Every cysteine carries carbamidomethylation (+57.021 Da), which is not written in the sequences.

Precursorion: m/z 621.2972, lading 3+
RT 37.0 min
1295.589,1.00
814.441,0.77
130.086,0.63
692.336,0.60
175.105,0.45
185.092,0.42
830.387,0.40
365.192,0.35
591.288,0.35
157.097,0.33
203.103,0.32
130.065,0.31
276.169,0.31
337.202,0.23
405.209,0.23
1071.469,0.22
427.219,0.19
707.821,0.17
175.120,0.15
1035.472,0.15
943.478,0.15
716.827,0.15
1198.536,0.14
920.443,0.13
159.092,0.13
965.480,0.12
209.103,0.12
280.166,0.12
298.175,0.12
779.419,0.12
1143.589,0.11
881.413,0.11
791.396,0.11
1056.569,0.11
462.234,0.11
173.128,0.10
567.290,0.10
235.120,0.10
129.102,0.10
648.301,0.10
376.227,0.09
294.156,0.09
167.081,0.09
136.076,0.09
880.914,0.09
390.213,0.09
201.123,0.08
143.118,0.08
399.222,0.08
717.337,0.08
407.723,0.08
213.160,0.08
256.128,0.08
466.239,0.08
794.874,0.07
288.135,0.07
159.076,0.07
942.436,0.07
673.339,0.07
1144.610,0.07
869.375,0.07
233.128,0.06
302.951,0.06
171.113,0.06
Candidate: TTAGVHPYDEVTWETR, confident
Monoisotopic mass: 1860.8642 Da
Mass error: +3.0 ppm
Share of listed intensity explained: 62%
Bonds covered: 14 of 15
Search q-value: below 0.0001
Protein: Vitamin B12-dependent ribonucleotide reductase (nrdJ, Q0RDY5)
Observed mass: 1860.870 Da
Assignments: 129.102 -> internal-GV-CO, 136.076 -> immonium Y, 157.097 -> internal-GV, 159.092 -> immonium W, 173.128 -> internal-VT-CO, 175.105 -> a(2)+, 175.120 -> y(1)+, 185.092 -> b(2)-H2O+, 201.123 -> internal-VT, 203.103 -> b(2)+, 235.120 -> internal-HP, 256.128 -> b(3)-H2O+, 276.169 -> y(2)+, 288.135 -> internal-TW, 294.156 -> internal-GVH, 365.192 -> internal-AGVH, 405.209 -> y(3)+, 567.290 -> b(6)+, 591.288 -> y(4)+, 648.301 -> y(10)++, 692.336 -> y(5)+, 707.821 -> y(11)-H2O++, 716.827 -> y(11)++, 791.396 -> y(6)+, 794.874 -> y(13)++, 830.387 -> y(14)++, 880.914 -> y(15)++, 881.413 -> y(15)++ iso1, 920.443 -> y(7)+, 942.436 -> b(9)+, 1035.472 -> y(8)+, 1071.469 -> b(10)+, 1198.536 -> y(9)+, 1295.589 -> y(10)+
Probably co-isolated: PSLEPAEITAGR, 2+, precursor 620.83. Ions: 298.175 -> b(3)+, 427.219 -> b(4)+, 814.441 -> y(8)+, 943.478 -> y(9)+, 1056.569 -> y(10)+

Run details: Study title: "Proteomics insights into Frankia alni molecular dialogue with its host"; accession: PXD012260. Sample origin: Frankia alni ACN14a. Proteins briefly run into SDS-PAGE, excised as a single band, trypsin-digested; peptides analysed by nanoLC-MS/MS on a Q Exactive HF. Recorded for this sample: strain: ACN14a. Proteins were proteolysed with trypsin.